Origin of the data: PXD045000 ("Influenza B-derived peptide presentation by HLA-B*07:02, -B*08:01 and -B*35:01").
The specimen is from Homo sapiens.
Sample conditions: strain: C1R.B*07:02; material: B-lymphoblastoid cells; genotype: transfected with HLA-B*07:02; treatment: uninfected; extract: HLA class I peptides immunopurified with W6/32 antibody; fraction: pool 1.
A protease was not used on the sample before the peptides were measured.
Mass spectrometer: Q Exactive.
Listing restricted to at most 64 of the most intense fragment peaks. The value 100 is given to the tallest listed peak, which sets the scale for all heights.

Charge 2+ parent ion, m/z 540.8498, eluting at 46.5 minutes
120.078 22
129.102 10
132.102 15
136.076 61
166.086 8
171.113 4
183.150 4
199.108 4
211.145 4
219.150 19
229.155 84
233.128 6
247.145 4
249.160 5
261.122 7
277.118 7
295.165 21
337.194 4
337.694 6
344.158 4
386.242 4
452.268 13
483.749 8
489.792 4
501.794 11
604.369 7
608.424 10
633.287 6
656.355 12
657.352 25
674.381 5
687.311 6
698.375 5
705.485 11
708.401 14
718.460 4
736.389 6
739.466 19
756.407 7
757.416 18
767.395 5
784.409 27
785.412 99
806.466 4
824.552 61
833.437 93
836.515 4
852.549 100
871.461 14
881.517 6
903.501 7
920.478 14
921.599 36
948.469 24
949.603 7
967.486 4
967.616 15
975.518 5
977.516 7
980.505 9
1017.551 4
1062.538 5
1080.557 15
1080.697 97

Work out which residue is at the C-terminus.
Leucine or isoleucine, symbol L/I.

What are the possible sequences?
IPRKLPFPL
Reliability: 0.99

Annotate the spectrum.
120.078 → imm(F)
132.102 → y1
183.150 → a2
211.145 → b2
229.155 → y2
608.424 → b5
705.485 → b6
739.466 → PRKLPF internal
824.552 → a7
852.549 → b7
949.603 → b8
967.616 → y8
1080.697 → precursor